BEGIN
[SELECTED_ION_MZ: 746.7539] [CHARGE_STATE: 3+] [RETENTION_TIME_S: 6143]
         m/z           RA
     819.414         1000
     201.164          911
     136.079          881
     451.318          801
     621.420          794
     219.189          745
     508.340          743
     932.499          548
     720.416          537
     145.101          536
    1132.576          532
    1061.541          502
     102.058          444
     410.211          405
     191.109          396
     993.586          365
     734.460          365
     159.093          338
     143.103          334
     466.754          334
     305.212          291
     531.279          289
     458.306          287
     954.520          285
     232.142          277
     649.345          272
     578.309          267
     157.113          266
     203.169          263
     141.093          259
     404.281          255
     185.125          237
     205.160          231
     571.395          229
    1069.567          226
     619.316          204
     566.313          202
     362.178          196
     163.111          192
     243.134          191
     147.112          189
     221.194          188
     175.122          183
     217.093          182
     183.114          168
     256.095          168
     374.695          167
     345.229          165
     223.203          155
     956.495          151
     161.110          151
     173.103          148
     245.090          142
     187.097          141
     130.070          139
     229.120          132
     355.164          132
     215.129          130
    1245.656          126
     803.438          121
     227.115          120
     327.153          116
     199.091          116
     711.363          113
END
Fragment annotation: y1 +K(+304.21) = 451.318 | y2 +G = 508.340 | y3 +I = 621.420 | y7 = 993.586 | b5 = 819.414 | b6 +I = 932.499 | b7 +Q(+0.98) = 1061.541 | b8 +A = 1132.576 | b9 +L = 1245.656 | whole tag = 305.212
Putative IDs:
1. (+304.21)-NAEEAIQ(+0.98)ALN(+0.98)GTVIGK(+304.21), probability 0.99
Modifications: an iTRAQ 8-plex tag on the N-terminus, deamidation on Q7, deamidation on N10 and an iTRAQ 8-plex tag on K16
Elemental formula: C83[13C]14H164N24[15N]2O33
Calculated monoisotopic mass: 2237.2365 Da
Share of listed intensity explained: 29%
Residues whose order the peaks leave open: N1-A5, N10-V13

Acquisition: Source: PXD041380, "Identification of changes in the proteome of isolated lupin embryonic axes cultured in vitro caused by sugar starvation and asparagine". Organisms in this study: Lupinus albus and Lupinus mutabilis. The study asks how sugar starvation and asparagine feeding change the proteome of lupin embryonic axes, with a focus on lipid breakdown, peroxisomes and autophagy. Embryonic axes of white lupin and Andean lupin were isolated from imbibed seeds and cultured for 96 h in the dark on Heller medium with or without 60 mM sucrose, each with or without 35 mM asparagine. Proteins were compared by multiplexed iTRAQ labelling in three independent experiments. Axes ground in liquid nitrogen, Tris buffer extraction, TCA/acetone precipitation, FASP digestion, iTRAQ 8plex labelling, pooled, high-pH reversed-phase fractionation (25 fractions), LC-MS/MS on Q Exactive. Conditions of this sample: material: embryonic axes; time: 96 h in vitro culture; medium: Heller medium. Digest: trypsin. Analysis was carried out on Q Exactive.